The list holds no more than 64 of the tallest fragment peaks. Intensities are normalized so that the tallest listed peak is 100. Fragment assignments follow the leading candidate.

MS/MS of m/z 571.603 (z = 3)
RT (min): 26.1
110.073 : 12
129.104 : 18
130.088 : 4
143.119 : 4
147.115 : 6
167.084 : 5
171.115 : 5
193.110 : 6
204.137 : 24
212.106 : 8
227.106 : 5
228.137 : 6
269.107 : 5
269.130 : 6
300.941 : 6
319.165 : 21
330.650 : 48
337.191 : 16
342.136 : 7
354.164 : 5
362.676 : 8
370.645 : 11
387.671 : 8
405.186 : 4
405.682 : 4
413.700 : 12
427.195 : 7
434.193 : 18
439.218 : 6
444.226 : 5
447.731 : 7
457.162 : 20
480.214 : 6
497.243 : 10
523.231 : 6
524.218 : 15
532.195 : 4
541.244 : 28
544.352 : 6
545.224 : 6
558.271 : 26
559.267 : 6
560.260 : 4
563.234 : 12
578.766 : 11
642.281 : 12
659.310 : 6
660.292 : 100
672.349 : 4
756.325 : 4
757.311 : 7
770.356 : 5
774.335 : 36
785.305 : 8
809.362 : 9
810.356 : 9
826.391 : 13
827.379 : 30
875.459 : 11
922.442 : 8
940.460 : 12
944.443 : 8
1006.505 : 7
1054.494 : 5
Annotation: 147.115 is y1 +K; 204.137 is y2 +G; 319.165 is y3 +N[Deamidated]; 434.193 is y4 +D; 563.234 is y5 +E; 660.292 is y6 +P; 330.650 is y6^2; 774.335 is y7 +N; 387.671 is y7^2; 944.443 is y9 +GL; 444.226 is b4; 558.271 is b5 +N; 826.391 is b8 +PNG; 413.700 is b8^2; 129.104 is y1-H2O; 130.088 is y1-NH3; 545.224 is y5-H2O; 642.281 is y6-H2O; 756.325 is y7-H2O; 757.311 is y7-NH3; 427.195 is b4-NH3; 541.244 is b5-NH3; 809.362 is b8-NH3; 405.186 is b8-NH3^2; 922.442 is b9-NH3; 143.119 is int(GL-CO); 171.115 is int(GL); 212.106 is int(NP); 227.106 is int(PE); 228.137 is int(LN); 269.130 is int(PNG); 342.136 is int(PED); 457.162 is int(PEDN[Deamidated])
Rank 1: KSNNNPNGLNPEDN[Deamidated]GK
Chance of being right: 99%
Cleavages seen: 11 of 15; Neutral mass: 1711.787 Da; Order not shown by the fragments: K1-N4, P6-N7

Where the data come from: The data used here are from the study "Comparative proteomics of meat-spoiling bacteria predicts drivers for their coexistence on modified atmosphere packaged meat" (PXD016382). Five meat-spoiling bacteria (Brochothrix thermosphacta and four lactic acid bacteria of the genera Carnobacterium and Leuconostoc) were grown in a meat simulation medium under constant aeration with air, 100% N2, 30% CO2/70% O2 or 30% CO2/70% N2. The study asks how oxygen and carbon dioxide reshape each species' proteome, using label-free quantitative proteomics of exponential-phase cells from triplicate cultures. Sample details: material: bacterial cells; medium: meat simulation medium; time: exponential growth phase. Protease for the digest: trypsin. Note that the data were acquired on Q Exactive HF-X with HCD fragmentation.